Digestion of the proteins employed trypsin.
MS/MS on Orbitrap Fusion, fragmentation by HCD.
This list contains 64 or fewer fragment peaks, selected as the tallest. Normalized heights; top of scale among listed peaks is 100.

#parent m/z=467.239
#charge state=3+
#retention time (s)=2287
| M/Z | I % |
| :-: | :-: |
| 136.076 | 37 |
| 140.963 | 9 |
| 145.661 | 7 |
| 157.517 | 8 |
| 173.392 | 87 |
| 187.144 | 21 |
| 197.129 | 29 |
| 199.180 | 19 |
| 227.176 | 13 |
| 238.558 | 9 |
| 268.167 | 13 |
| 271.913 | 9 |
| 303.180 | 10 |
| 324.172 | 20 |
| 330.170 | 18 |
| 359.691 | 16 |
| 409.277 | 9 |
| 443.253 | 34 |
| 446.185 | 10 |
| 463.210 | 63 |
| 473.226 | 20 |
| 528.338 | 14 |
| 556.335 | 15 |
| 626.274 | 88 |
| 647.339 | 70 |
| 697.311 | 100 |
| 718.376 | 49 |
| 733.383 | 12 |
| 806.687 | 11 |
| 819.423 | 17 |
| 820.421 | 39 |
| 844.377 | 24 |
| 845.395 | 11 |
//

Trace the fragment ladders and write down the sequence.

Precursor m/z = 467.239, charge = 3+, neutral mass = 1398.695 Da.

y series, C-terminal end first, starting from the mass of water plus a proton (19.018):
y2 303.180: +284.162 = possibly Q + R (order not shown)
y3 463.210: +160.030 = C(+57.02)
y4 626.274: +163.064 = Y
y5 697.311: +71.037 = A
y6 844.377: +147.066 = F
Remaining mass between the last y ion and MH+: 555.33 = a gap (residues unknown)

b series, N-terminal end first, starting from the mass of a proton (1.007):
b2 227.176: +226.169 = a mass that would fit L/I + L/I
b4 443.253: +216.077 = possibly D + T, or E + S (order not shown)
b5 556.335: +113.082 = L/I

Together the steps give {226.169}{216.077}LFAYC(cam){284.162}, with each open stretch written as its mass. Read L as L or I.

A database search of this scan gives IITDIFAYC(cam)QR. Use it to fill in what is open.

Gap 226.169 -> II (226.168)
Gap 216.077 -> TD (216.075)
Gap 284.162 -> QR (284.160)
Peptide mass: 1398.697 Da (calculated).

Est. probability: 99%
Fragment annotation:
y5: 697.311
y4: 626.274
y3: 463.210
imm Y: 136.076
b4: 443.253
y6: 844.377
a2: 199.180
b5: 556.335
a5: 528.338
b2: 227.176
y3-NH3: 446.185
y2: 303.180